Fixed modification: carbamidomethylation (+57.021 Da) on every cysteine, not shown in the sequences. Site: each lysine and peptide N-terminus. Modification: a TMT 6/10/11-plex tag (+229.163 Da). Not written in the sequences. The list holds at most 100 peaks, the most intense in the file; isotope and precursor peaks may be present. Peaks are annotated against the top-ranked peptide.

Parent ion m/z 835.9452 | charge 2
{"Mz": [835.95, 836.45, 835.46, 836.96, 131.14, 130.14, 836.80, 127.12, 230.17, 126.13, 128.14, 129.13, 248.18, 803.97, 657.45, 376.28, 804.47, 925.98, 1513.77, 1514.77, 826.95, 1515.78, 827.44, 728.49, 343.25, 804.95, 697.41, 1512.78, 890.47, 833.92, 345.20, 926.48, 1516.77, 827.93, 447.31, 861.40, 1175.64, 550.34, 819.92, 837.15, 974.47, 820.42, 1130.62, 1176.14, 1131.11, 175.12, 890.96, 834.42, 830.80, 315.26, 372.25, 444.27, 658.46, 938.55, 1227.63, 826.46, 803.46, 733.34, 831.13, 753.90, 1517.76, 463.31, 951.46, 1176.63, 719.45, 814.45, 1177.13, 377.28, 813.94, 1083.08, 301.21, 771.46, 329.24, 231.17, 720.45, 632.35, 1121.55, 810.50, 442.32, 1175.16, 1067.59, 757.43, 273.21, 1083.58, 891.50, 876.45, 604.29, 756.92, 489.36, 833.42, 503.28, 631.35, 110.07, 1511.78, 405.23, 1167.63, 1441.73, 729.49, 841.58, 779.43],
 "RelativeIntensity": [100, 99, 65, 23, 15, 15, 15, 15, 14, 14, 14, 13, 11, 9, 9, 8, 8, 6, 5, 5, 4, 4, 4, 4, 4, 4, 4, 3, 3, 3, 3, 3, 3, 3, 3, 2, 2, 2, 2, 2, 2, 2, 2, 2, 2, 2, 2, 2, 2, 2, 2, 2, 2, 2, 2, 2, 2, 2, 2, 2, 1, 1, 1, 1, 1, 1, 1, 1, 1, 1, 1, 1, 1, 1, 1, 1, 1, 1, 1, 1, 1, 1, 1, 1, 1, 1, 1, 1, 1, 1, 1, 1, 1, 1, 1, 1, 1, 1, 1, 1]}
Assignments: reporter (126.13), reporter (127.12), reporter (128.14), reporter (129.13), reporter (130.14), reporter (131.14), cleaved tag (230.17), cleaved tag M+1 (231.17), b1 (345.20), y1 (376.28), y1 M+1 (377.28), b2 (444.27), y2 (463.31), y3 (550.34), b3 (604.29), y4 (697.41), b4 (733.34), y5 (810.50), precursor-H2O 2+ (826.95), precursor-H2O 2+ M+1 (827.44), precursor 2+ (835.95), precursor 2+ M+1 (836.45), precursor 2+ M+2 (836.96), b5 (861.40), y6 (938.55), b6 (974.47), y7 (1067.59), b7 (1121.55), y8 (1227.63)
Peptide call: DVCEQIFSSK, confident
Modifications: only the fixed ones; Formula: C67[13C]8H121N15[15N]2O23S; Calculated mass: 1669.8751 Da; Intensity explained: 60%; Neutral mass: 1669.876 Da; Residues the ladder does not order: none

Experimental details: Organism: Rattus norvegicus. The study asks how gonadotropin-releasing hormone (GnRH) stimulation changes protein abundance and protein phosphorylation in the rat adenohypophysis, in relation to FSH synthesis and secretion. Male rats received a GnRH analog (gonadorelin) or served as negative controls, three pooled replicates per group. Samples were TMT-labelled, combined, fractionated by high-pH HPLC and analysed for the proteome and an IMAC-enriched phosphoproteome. Recorded for this sample: material: adenohypophysis; multiplexed conditions: negative control and GnRH (gonadorelin) treated. The digest was prepared with trypsin. Note that the data were acquired on Q Exactive HF with HCD fragmentation.